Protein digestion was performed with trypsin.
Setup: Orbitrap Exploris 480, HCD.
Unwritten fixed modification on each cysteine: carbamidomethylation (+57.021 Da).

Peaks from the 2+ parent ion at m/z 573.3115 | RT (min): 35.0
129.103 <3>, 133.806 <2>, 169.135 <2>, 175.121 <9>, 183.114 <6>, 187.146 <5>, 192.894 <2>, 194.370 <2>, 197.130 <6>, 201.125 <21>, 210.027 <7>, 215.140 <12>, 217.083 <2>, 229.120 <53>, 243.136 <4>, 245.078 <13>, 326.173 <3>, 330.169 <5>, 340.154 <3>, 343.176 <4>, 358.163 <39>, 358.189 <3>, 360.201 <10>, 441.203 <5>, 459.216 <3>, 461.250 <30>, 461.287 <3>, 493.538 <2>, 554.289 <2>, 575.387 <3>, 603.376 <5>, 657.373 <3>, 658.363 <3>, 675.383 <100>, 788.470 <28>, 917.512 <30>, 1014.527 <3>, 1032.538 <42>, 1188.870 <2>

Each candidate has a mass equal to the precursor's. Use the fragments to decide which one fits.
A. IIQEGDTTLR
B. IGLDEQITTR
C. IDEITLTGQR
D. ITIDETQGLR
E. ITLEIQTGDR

C; IDEITLTGQR.

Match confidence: secure, 99%
Annotation: y6 at 675.383, b2 at 229.120, y9 at 1032.538, b3 at 358.163, y8 at 917.512, y4 at 461.250, y7 at 788.470, a2 at 201.125, DE internal at 245.078, IT internal at 215.140, y3 at 360.201, y1 at 175.121, IT-18 internal at 197.130, a3 at 330.169, IT-28 internal at 187.146, y3-17 at 343.176, EI internal at 243.136, y9-18 at 1014.527, b3-18 at 340.154, y6-17 at 658.363, y6-18 at 657.373, b5-18 at 554.289, DE-28 internal at 217.083